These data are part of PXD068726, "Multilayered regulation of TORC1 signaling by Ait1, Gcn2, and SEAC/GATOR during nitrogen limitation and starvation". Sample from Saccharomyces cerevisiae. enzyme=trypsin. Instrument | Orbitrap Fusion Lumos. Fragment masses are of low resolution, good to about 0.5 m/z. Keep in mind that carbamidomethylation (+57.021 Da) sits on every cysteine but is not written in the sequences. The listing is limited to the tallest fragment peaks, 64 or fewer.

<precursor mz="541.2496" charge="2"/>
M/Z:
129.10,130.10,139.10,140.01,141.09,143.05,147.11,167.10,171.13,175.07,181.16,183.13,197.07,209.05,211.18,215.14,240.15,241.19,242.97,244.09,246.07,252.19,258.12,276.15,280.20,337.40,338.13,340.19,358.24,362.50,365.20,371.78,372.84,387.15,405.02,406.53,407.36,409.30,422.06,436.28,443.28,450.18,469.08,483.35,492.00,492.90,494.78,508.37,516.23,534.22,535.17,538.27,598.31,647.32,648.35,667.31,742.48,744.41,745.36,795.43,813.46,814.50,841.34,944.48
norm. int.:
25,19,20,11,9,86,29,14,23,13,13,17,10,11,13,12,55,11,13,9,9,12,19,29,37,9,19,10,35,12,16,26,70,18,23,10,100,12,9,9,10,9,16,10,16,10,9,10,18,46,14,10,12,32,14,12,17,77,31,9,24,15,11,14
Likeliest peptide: GLS(+79.97)PLEEEK, confident, 99%
Elemental formula: C43H73N10O20P; Monoisotopic mass: 1080.4740 Da; Share of listed intensity explained: 56%; Cleavages seen: 6 of 8; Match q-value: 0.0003; Source protein: Serine/threonine-protein kinase PSK1 (PSK1, P31374); Protein positions: 1033-1041; Protein's organism: Saccharomyces cerevisiae; Measured neutral mass: 1080.485 Da
Fragment annotation: y1-H2O at 129.10 | a2 at 143.05 | y1 at 147.11 | b2 at 171.13 | b3-H3PO4 at 240.15 | y2-H2O at 258.12 | y2 at 276.15 | b3 at 338.13 | y6²⁺ at 372.84 | y3-H2O at 387.15 | y7-H3PO4²⁺ at 407.36 | b5-H3PO4 at 450.18 | y4-H2O at 516.23 | y4 at 534.22 | y4 13C at 535.17 | y5 at 647.32 | y5 13C at 648.35 | y6 at 744.41 | y6 13C at 745.36 | y7-H3PO4 at 813.46 | y7-H3PO4 13C at 814.50